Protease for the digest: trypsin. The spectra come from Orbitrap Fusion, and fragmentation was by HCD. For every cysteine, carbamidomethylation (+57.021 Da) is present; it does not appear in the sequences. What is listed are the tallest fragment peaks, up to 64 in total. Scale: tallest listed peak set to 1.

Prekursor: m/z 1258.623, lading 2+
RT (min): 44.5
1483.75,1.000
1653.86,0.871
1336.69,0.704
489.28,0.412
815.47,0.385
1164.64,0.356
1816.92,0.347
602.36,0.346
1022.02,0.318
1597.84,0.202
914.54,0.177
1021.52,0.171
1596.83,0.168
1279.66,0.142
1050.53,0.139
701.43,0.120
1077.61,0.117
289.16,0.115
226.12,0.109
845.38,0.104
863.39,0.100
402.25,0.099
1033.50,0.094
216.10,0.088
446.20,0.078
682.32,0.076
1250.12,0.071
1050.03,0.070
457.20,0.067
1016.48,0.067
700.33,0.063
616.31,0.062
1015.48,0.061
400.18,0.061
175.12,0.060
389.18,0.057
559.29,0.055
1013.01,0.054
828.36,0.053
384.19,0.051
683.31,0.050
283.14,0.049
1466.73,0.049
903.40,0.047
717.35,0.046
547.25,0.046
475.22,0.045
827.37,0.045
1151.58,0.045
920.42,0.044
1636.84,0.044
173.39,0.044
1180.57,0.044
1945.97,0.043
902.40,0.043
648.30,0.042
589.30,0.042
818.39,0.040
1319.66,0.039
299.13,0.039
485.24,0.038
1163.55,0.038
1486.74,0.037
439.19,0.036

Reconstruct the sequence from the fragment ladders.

Since the precursor at m/z 1258.623 has charge 2+, its neutral mass is 2515.231 Da.

Reading the y ions from the C-terminus, with water plus a proton (19.018) as the start:
y1 175.12: +156.10 = R
y2 289.16: +114.04 = N
y3 402.25: +113.09 = L/I
y4 489.28: +87.03 = S
y5 602.36: +113.08 = L/I
y6 701.43: +99.07 = V
y7 815.47: +114.04 = N
y8 914.54: +99.07 = V
y9 1077.61: +163.07 = Y
y10 1164.64: +87.03 = S
y11 1279.66: +115.02 = D
y12 1336.69: +57.03 = G
y13 1483.75: +147.06 = F
y14 1596.83: +113.08 = L/I
y15 1653.86: +57.03 = G
y16 1816.92: +163.06 = Y
MH+ - last y ion: 699.32 = residues left unassigned

Beginning at a proton (1.007), read the b ions from the N-terminus:
b2 216.10: +215.09 = a gap that fits N + T, or Q + S (order open)
b 475.22: +259.12 = a gap that fits K + M (order open)
b 700.33: +225.11 = a gap that fits P + Q (order open)
b 863.39: +163.06 = Y
b 920.42: +57.03 = G
b 1033.50: +113.08 = L/I
b 1180.57: +147.07 = F

Partial sequence: [215.09][259.12][225.11]YGLFGDSYVNVLSLNR. Mass does not tell L from I, so L stands for either.

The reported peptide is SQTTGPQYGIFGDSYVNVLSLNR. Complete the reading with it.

- SQ: calculated 215.091, observed 215.09
- TTG: calculated 259.117, observed 259.12
- PQ: calculated 225.111, observed 225.11
The peptide's calculated mass is 2515.234 Da.

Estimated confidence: confident
Ions assigned: 175.12 = y1, 289.16 = y2, 402.25 = y3, 489.28 = y4, 602.36 = y5, 701.43 = y6, 815.47 = y7, 914.54 = y8, 1077.61 = y9, 1164.64 = y10, 1279.66 = y11, 1336.69 = y12, 1483.75 = y13, 1596.83 = y14, 1653.86 = y15, 1816.92 = y16, 1021.52 = y18²⁺, 1050.03 = y19²⁺, 216.10 = b2, 475.22 = b5, 700.33 = b7, 863.39 = b8, 920.42 = b9, 1033.50 = b10, 1180.57 = b11, 1319.66 = y12-NH3, 1466.73 = y13-NH3, 1636.84 = y15-NH3, 1013.01 = y18-NH3²⁺, 299.13 = b3-H2O, 400.18 = b4-H2O, 457.20 = b5-H2O, 682.32 = b7-H2O, 845.38 = b8-H2O, 902.40 = b9-H2O, 1015.48 = b10-H2O, 1250.12 = p-NH3²⁺, 226.12 = int PQ, 283.14 = int GPQ, 384.19 = int TGPQ, 389.18 = int PQY, 446.20 = int GPQY, 559.29 = int PQYGI, 903.40 = b9-H2O iso1, 1016.48 = b10-H2O iso1, 1022.02 = y18²⁺ iso1, 1050.53 = y19²⁺ iso1, 1597.84 = y14 iso1